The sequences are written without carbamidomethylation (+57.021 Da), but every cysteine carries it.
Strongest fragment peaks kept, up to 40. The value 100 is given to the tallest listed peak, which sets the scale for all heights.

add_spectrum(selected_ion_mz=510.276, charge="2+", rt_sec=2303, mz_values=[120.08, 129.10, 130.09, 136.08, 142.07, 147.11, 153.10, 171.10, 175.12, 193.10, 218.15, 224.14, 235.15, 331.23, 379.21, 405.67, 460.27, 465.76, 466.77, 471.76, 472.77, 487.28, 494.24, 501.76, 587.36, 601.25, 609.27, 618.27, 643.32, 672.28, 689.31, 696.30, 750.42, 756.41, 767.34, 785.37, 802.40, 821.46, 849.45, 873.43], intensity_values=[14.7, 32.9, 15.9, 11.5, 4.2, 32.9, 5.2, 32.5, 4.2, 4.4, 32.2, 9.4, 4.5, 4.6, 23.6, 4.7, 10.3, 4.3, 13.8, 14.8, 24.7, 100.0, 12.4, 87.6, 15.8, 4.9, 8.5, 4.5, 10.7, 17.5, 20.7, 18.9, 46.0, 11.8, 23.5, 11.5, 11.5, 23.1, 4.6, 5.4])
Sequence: KSSEEQIAK
Certainty: 60%
Alternative assignments: none found
Neutral mass: 1018.537 Da
Peak identities:
precursor-NH3^2	501.76
y1-H2O	129.10
y1	147.11
y2	218.15
b6	689.31
b6-NH3	672.28
y1-NH3	130.09
b7	802.40
b7-NH3	785.37
b8	873.43
y3	331.23

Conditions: Taxonomy: Homo sapiens. The peptide ions were fragmented by HCD.